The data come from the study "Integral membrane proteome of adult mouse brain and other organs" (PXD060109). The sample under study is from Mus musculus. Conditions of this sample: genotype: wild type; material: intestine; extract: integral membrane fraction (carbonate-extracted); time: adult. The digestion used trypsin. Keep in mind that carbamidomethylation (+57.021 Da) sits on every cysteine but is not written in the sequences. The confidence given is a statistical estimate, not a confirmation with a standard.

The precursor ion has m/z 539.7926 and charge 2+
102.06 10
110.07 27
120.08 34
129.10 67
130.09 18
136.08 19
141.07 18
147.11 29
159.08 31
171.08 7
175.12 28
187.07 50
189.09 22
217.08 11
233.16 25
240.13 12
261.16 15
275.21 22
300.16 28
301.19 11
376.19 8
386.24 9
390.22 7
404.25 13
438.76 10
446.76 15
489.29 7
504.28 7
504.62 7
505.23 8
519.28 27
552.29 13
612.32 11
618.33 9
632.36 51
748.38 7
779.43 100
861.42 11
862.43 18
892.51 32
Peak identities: 147.11 -> y1 +K; 275.21 -> y2 +K; 404.25 -> y3 +E; 519.28 -> y4 +D; 632.36 -> y5 +L; 779.43 -> y6 +F; 390.22 -> y6 2+; 892.51 -> y7 +I; 446.76 -> y7 2+; 187.07 -> b2 +GE; 300.16 -> b3 +I; 129.10 -> y1-H2O; 130.09 -> y1-NH3; 386.24 -> y3-H2O; 159.08 -> a2; 233.16 -> int(IF-CO); 261.16 -> int(IF); 376.19 -> int(FLD); 505.23 -> int(FLDE); 102.06 -> Imm-E; 120.08 -> Imm-F
Top hit: GEIFLDEKK
Estimated confidence: 0.99
Theoretical neutral mass: 1077.5706 Da | Precursor error: +0.0 ppm | Matched intensity: 70% | Cleavages seen: 7 of 8 | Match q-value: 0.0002 | Protein match: Peroxiredoxin-like 2A (Prxl2a, Q9CYH2) | Protein positions: 119-127 | Organism: Mus musculus | Observed mass: 1077.571 Da